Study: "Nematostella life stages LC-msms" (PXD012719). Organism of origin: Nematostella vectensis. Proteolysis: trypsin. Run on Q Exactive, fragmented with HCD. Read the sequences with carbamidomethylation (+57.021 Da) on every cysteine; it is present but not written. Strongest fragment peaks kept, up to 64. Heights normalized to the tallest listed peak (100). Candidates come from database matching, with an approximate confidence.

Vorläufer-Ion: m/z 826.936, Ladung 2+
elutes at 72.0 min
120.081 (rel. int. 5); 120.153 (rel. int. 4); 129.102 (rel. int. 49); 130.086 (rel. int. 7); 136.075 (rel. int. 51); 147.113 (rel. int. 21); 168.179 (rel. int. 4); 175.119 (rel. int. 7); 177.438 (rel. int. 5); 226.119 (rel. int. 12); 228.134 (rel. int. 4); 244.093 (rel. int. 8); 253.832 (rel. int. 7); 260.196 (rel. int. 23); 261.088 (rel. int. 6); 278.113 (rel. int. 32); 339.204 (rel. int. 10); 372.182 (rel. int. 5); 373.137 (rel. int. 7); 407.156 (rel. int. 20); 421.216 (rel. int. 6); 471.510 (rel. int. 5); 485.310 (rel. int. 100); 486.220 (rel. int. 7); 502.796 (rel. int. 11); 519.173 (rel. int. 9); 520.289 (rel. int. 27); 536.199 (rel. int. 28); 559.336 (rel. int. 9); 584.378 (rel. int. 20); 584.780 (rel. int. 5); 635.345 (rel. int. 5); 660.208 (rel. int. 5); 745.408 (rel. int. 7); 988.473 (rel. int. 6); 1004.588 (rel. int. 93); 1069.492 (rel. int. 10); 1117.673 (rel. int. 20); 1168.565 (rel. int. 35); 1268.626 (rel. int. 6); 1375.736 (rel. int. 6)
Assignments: {"147.11": "y1 +K", "260.20": "y2 +L", "485.31": "y4 +PQ", "584.38": "y5 +V", "1004.59": "y9", "502.80": "y9^2+", "1117.67": "y10 +L", "559.34": "y10^2+", "745.41": "y13^2+ +NEE", "278.11": "b2 +YN", "407.16": "b3 +E", "536.20": "b4 +E", "1069.49": "b9", "1168.57": "b10 +V", "584.78": "b10^2+", "129.10": "y1-H2O", "130.09": "y1-NH3", "261.09": "b2-NH3", "519.17": "b4-NH3", "226.12": "int PQ", "244.09": "int NE", "339.20": "int PQL", "373.14": "int NEE", "421.22": "int PSHV", "486.22": "int NEEL", "520.29": "int PSHVV", "136.08": "Imm-Y"}
Candidate peptides:
- YNEELPSHVVPQLK - firm, 99%
Monoisotopic mass: 1651.8570 Da
Explained intensity: 89%
Backbone bonds with an ion: 9 of 13
Protein match: HTH OST-type domain-containing protein (NEMVEDRAFT_v1g175950, A7T0C0)
Neutral mass: 1651.857 Da
Order not fixed by the main ion series: P6-V9, P11-Q12